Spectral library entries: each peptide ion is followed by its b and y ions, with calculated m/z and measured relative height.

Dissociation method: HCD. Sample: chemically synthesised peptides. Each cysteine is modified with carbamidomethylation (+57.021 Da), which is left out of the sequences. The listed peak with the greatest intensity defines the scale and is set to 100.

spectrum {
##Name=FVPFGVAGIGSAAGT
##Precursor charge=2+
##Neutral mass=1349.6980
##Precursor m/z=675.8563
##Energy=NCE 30
   mass/charge     norm. int.     Annotation
============================================
       120.066            100             y1
       177.087             78             y2
       247.144             76             b2
       248.124             16             y3
       344.197             14             b3
       463.215             28             y6
       548.287             52             b5
       633.320             16             y8
       647.355             52             b6
       704.357             60             y9
       718.392             20             b7
       775.414             28             b8
       860.447             14            y11
       888.498             28             b9
       945.519             24            b10
      1032.551             12            b11
      1103.588             12            b12
      1104.568             22            y13
}

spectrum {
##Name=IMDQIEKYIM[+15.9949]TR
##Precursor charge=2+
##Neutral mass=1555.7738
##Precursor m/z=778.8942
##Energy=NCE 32
   mass/charge     norm. int.     Annotation
============================================
       175.119             53             y1
       245.132             72             b2
       360.159             19             b3
       423.202             16             y3
       488.217             53             b4
       536.286             19             y4
       599.318             30          y9^2+
       656.832             56         y10^2+
       699.349             67             y5
       722.352             51         y11^2+
       827.444             58             y6
       956.487            100             y7
      1069.571             23             y8
      1312.657             21            y10
}

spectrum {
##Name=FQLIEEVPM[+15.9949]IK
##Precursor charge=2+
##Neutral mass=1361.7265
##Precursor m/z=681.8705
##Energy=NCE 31
   mass/charge     norm. int.     Annotation
============================================
       147.113              2             y1
       260.197              2             y2
       276.134            100             b2
       389.218             39             b3
       407.232              2             y3
       502.302              2             b4
       504.285             73             y4
       603.353             13             y5
       732.396             11             y6
       861.439             39             y7
       974.523             31             y8
      1087.607             32             y9
}

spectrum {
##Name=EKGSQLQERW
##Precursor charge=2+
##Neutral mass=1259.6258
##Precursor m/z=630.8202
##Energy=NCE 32
   mass/charge     norm. int.     Annotation
============================================
       205.097              2             y1
       258.145              4             b2
       315.166              5             b3
       361.198             10             y2
       386.203              2          b7^2+
       402.198              1             b4
       490.241             13             y3
       528.775             10          b9^2+
       566.299             26          y9^2+
       618.299             27             y4
       643.341              1             b6
       731.383             29             y5
       771.400              1             b7
       859.442             16             y6
       946.474             19             y7
      1003.496            100             y8
}

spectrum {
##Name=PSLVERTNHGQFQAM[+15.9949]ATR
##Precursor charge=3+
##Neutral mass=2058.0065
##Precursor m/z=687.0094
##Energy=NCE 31
   mass/charge     norm. int.     Annotation
============================================
       175.119             44             y1
       185.092             91             b2
       276.167             12             y2
       298.176             98             b3
       347.204             16             y3
       494.239             14             y4
       517.773             46          b9^2+
       526.287              9             b5
       546.283             61         b10^2+
       565.276             42             y5
       610.313             86         b11^2+
       683.847             30         b12^2+
       693.335             40             y6
       747.876             19         b13^2+
       783.395             12         b14^2+
       831.892             33         y14^2+
       840.403             47             y7
       856.912              9         b15^2+
       881.426             70         y15^2+
       892.431             12         b16^2+
       897.479             72             b8
       937.968             58         y16^2+
       968.462             23             y8
       981.484            100         y17^2+
      1025.483             40             y9
      1034.538             23             b9
      1091.559              9            b10
}

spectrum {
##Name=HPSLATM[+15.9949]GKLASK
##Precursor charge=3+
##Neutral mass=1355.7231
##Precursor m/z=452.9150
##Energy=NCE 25
   mass/charge     norm. int.     Annotation
============================================
       147.113             11             y1
       234.145              5             y2
       235.119             24             b2
       253.640              1          b5^2+
       304.164              2          b6^2+
       305.182              3             y3
       375.713              6          y7^2+
       418.266              6             y4
       426.236             10          y8^2+
       435.235              5             b4
       461.755              6          y9^2+
       506.272              8             b5
       518.297              6         y10^2+
       526.781              2         b10^2+
       546.361              2             y5
       561.813             19         y11^2+
       603.382             16             y6
       605.816              6         b12^2+
       607.320              5             b6
       610.339            100         y12^2+
       750.418              5             y7
       754.355              1             b7
       811.377              3             b8
       851.466              4             y8
       922.503              3             y9
      1122.619              2            y11
}

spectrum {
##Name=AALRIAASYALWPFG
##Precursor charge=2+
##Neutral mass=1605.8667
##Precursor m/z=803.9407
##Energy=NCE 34
   mass/charge     norm. int.     Annotation
============================================
       223.108             26             y2
       320.160            100             y3
       412.267              2             b4
       459.264              4          b9^2+
       494.782              3         b10^2+
       506.240             10             y4
       525.351              2             b5
       596.388              2             b6
       644.364              9         b12^2+
       667.425              3             b7
       692.890              2         b13^2+
       754.457              5             b8
       917.520              7             b9
       988.557             29            b10
      1101.641             63            b11
      1287.721             48            b12
}

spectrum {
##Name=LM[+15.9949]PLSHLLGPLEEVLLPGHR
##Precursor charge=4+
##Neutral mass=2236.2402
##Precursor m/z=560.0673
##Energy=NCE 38
   mass/charge     norm. int.     Annotation
============================================
       175.119             16             y1
       233.630             20          y4^2+
       261.127             20             b2
       290.172              2          y5^2+
       312.178              2             y2
       348.181              2          b6^2+
       369.199             11             y3
       466.252            100             y4
       489.776              5          b9^2+
       538.302              3         b10^2+
       579.336             24             y5
       594.844              4         b11^2+
       627.363              1         y17^3+
       659.365              3         b12^2+
       692.420             27             y6
       695.354              2             b6
       723.887              2         b13^2+
       791.489              6             y7
       808.439              3             b7
       920.531              4             y8
       921.523              8             b8
       978.544              5             b9
      1049.574              3             y9
      1188.681              5            b11
      1317.724              1            b12
      1446.766              2            b13
}

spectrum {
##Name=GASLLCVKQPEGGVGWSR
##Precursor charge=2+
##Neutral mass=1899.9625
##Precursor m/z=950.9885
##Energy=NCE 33
   mass/charge     norm. int.     Annotation
============================================
       175.119              5             y1
       216.098             10             b3
       262.151              3             y2
       329.182             11             b4
       442.266              7             b5
       448.230              1             y3
       479.263              6          b9^2+
       505.252              7             y4
       600.810              3         y11^2+
       602.297              7             b6
       661.342              1             y6
       701.365              6             b7
       718.363             15             y7
       730.359              5         y13^2+
       786.901              6         y14^2+
       829.460              1             b8
       843.443              2         y15^2+
       847.406              2             y8
       886.959              4         y16^2+
       944.458            100             y9
       957.519             21             b9
      1072.517             36            y10
      1200.612             38            y11
      1299.680             17            y12
      1459.711             20            y13
      1572.795              4            y14
}

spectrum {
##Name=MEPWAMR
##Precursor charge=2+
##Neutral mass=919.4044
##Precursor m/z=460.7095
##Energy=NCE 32
   mass/charge     norm. int.     Annotation
============================================
       175.119              9             y1
       261.090             15             b2
       306.159              4             y2
       330.668             69          y5^2+
       377.197             32             y3
       563.276             45             y4
       660.329            100             y5
       789.371              5             y6
}

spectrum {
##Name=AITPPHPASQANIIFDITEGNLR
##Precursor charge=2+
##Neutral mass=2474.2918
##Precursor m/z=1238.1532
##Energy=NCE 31
   mass/charge     norm. int.     Annotation
============================================
       175.119              7             y1
       185.128              5             b2
       286.176              3             b3
       383.229              2             b4
       459.267             10             y4
       588.310              3             y5
       617.341             25             b6
       689.358              5             y6
       785.430              3             b8
       802.442             25             y7
       872.462              2             b9
       917.469              5             y8
       929.987              3         y17^2+
       998.516             18         y18^2+
      1000.521              2            b10
      1047.042              7         y19^2+
      1064.537              8             y9
      1071.558              2            b11
      1095.569            100         y20^2+
      1146.093             20         y21^2+
      1177.621              8            y10
      1185.601              3            b12
      1290.705              2            y11
      1298.685              2            b13
      1404.748              3            y12
      1411.769              3            b14
      1475.785              5            y13
      1603.844              3            y14
      1673.865              3            b16
      1690.876              5            y15
      1761.913              3            y16
      1858.966             31            y17
}